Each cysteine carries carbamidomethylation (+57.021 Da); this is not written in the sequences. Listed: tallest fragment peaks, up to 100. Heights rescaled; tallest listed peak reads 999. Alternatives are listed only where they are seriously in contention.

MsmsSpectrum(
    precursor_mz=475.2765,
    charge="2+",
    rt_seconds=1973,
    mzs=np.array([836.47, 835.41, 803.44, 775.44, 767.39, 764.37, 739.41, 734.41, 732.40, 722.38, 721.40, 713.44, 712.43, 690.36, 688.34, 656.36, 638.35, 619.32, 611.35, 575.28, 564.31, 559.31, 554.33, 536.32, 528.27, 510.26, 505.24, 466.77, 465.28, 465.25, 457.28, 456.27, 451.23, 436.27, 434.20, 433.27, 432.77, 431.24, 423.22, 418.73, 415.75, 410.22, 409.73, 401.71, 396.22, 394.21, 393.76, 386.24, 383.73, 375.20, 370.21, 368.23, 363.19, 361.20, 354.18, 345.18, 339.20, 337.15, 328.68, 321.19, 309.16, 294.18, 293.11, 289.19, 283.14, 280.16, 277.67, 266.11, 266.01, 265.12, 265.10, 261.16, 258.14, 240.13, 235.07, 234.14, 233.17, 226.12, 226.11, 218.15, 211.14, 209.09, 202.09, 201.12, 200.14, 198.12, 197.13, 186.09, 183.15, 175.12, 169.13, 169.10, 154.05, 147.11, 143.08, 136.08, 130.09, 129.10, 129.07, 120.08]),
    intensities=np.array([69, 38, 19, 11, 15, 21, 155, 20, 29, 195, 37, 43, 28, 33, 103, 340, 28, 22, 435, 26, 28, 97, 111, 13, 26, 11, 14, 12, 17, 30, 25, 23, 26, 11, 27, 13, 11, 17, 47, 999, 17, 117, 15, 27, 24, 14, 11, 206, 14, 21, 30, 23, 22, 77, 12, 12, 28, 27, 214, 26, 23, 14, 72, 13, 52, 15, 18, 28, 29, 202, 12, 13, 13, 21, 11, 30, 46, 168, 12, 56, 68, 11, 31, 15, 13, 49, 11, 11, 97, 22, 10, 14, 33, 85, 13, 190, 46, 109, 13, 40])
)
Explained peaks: 147.11 y1; 218.15 y2; 289.19 y3; 386.24 y4; 457.28 y5; 554.33 y6; 277.67 y6^2; 611.35 y7; 739.41 y8; 370.21 y8^2; 836.47 y9; 418.73 y9^2; 211.14 b2; 339.20 b3; 396.22 b4; 564.31 b6; 732.40 b8; 803.44 b9; 129.10 y1-18; 130.09 y1-17; 200.14 y2-18; 201.12 y2-17; 368.23 y4-18; 722.38 y8-17; 410.22 y9-17^2; 321.19 b3-18; 183.15 a2; 536.32 a6; 775.44 a9; 466.77 parent-17^2; 143.08 int. AA; 169.10 int. PA; 186.09 int. QG; 198.12 int. PQ-28; 226.12 int. PQ; 240.13 int. APA; 283.14 int. PQG; 354.18 int. QGPA; 451.23 int. PQGPA
ID: LPQGPAPAAK [almost certain]
PTMs: none
Calculated monoisotopic mass: 948.5393 Da
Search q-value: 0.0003
Measured neutral mass: 948.538 Da
Residues whose order the peaks leave open: none

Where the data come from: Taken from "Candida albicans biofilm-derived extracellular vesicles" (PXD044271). The sample derives from Candida albicans. The sample: strain: SC5314; material: biofilm-derived extracellular vesicles; medium: RPMI 1640 with HEPES; time: 48 h biofilm growth. Digestion enzyme: trypsin. Spectra from Q Exactive HF.